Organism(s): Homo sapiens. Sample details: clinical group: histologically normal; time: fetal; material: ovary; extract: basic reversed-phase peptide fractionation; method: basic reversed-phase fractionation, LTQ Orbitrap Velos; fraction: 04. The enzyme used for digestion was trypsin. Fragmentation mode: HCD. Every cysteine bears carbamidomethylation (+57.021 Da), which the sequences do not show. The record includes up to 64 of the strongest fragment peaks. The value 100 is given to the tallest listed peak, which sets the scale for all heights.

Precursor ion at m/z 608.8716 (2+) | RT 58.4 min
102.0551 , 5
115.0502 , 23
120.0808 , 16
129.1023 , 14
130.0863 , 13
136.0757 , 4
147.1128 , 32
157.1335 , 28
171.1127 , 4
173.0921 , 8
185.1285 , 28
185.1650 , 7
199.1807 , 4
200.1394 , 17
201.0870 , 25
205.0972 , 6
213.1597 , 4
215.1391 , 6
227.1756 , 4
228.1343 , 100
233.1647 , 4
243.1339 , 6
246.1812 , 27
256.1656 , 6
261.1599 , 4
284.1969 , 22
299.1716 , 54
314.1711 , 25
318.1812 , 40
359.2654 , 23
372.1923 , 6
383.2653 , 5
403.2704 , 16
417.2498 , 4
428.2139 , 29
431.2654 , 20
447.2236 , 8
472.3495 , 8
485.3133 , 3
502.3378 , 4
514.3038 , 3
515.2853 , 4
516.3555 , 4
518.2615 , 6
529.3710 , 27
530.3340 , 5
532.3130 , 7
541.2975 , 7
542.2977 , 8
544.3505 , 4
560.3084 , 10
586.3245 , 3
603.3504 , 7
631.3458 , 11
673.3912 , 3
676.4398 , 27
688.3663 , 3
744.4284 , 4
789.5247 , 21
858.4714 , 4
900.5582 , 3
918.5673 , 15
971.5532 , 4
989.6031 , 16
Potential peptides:
  (carb)-ALAELFGLLVK	99%
Mods: carbamylation on the N-terminus | Chemical formula: C58H97N13O15 | Error: +4.9 ppm | Matched intensity: 86% | Protein: E3 ubiquitin-protein ligase HUWE1 (HUWE1, Q7Z6Z7) | Location: 1062-1072 | Taxon: Homo sapiens | Order not fixed by the main ion series: none
Peak identities: 228.13 -> b2+; 299.17 -> b3+; 318.18 -> internal-LFG; 147.11 -> y1+; 428.21 -> b4+; 185.13 -> internal-LA; 157.13 -> internal-LA-CO; 529.37 -> y5+; 246.18 -> y2+; 676.44 -> y6+; 201.09 -> internal-AE; 314.17 -> internal-LAE; 359.27 -> y3+; 115.05 -> b1+; 284.20 -> internal-GLL; 789.52 -> y7+; 431.27 -> internal-LFGL; 200.14 -> a2+; 989.60 -> y9+; 120.08 -> imm(F); 918.57 -> y8+; 129.10 -> y1-H2O+; 130.09 -> y1-NH3+; 447.22 -> internal-ELFG; 472.35 -> y4+; 173.09 -> internal-AE-CO; 541.30 -> b5+; 185.17 -> internal-LV-CO; 243.13 -> internal-EL; 215.14 -> internal-EL-CO; 205.10 -> internal-FG; 102.06 -> imm(E); 383.27 -> internal-GLLV; 227.18 -> internal-LL; 971.55 -> b9+; 171.11 -> internal-GL; 261.16 -> internal-LF; 233.16 -> internal-LF-CO; 199.18 -> internal-LL-CO; 213.16 -> internal-LV; 858.47 -> b8+; 688.37 -> b6+; 900.56 -> y8-H2O+